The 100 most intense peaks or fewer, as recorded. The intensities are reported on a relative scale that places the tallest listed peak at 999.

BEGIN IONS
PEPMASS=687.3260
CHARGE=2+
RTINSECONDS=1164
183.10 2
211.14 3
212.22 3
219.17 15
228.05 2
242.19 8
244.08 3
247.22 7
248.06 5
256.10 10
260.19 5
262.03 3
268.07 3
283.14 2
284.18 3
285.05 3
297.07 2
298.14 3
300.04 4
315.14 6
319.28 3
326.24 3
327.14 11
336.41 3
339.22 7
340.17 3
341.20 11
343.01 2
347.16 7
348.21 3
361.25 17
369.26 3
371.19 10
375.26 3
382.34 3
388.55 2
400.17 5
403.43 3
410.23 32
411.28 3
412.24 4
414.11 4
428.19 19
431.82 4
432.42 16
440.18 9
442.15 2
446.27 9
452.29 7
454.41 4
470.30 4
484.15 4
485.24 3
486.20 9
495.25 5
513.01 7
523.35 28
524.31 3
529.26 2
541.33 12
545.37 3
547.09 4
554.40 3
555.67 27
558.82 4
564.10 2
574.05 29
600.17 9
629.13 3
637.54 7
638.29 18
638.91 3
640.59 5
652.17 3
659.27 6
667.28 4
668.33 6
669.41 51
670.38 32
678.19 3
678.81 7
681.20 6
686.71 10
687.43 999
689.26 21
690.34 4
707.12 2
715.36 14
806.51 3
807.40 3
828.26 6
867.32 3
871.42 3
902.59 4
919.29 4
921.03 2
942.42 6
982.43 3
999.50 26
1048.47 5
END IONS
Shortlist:
  VFQGNLDNN(deam)SHK 0.70
  VFQGNLDN(deam)NSHK 0.30
Precursor neutral mass: 1372.637 Da
Peak assignments for the first candidate: 219.17 is a2+ | 247.22 is b2+ | 284.18 is y2+ | 347.16 is a3+ | 371.19 is y3+ | 375.26 is b3+ | 432.42 is b4+ | 486.20 is y4+ | 529.26 is b5-NH3+ | 600.17 is y5+ | 659.27 is b6+ | 715.36 is y6+ | 828.26 is y7+ | 871.42 is b8-NH3+ | 942.42 is y8+ | 982.43 is y9-NH3+ | 999.50 is y9+

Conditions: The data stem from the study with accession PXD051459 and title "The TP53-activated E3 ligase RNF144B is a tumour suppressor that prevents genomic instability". Organism: Mus musculus. Recorded for this sample: material: oncogene-expressing (E1A, HRas G12V) mouse embryonic fibroblasts; genotype: Rnf144b knockdown (shRNA); medium: DMEM with 10% FBS. Proteolytic enzyme: trypsin. MS/MS on Orbitrap Eclipse, fragmentation by HCD. Fragment m/z values are accurate only to about 0.5.